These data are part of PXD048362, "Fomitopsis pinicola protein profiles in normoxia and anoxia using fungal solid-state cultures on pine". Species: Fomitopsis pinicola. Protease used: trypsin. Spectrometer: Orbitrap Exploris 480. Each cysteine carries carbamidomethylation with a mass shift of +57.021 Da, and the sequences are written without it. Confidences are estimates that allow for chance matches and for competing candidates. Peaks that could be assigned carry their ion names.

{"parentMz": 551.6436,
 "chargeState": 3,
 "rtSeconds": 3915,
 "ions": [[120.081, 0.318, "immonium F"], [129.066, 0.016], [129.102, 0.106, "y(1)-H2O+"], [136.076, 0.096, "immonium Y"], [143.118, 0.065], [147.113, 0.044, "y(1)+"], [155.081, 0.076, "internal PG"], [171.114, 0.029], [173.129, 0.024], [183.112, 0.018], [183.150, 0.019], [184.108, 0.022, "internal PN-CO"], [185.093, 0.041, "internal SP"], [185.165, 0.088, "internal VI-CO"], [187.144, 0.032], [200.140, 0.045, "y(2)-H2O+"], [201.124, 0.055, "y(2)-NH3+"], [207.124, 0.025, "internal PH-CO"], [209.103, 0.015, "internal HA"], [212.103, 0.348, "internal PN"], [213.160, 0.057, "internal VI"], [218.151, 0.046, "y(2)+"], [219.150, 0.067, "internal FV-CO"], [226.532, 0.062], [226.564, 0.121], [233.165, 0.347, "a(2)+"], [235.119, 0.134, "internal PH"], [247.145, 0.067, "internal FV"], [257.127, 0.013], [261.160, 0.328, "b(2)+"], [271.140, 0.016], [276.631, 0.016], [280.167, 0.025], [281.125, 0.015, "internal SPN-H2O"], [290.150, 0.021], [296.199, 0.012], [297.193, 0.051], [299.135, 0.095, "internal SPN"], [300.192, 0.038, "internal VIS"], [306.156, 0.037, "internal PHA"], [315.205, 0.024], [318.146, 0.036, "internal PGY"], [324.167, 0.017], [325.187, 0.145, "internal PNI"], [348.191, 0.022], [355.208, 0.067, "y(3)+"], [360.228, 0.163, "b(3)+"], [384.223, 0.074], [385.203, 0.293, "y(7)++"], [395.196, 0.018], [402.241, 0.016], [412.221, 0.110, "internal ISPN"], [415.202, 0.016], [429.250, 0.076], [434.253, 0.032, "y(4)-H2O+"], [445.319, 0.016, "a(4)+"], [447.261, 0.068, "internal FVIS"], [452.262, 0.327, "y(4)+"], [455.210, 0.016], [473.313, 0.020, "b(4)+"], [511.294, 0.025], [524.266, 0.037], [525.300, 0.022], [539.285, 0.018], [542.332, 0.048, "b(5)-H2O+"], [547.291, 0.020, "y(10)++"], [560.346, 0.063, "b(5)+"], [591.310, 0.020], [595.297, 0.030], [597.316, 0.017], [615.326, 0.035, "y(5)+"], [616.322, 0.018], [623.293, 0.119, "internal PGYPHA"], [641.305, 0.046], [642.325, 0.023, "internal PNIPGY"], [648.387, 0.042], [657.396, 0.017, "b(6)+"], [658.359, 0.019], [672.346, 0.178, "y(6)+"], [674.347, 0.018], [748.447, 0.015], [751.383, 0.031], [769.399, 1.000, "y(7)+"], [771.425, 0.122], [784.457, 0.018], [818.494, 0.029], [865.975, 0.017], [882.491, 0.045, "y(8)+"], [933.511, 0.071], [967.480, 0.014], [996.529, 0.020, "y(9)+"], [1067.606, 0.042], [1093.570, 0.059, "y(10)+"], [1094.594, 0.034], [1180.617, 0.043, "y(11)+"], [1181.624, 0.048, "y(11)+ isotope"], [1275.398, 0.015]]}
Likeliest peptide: IFVISPNIPGYPHAK
Certainty: very strong
Chemical formula: C80H121N19O19 | Monoisotopic mass: 1651.9086 Da | Intensity explained: 78% | Cleavages seen: 13 of 14 | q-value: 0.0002 | Source protein: Dienelactone hydrolase domain-containing protein (FOMPIDRAFT_154233, S8FST8) | Location: 23-37 | Precursor neutral mass: 1651.909 Da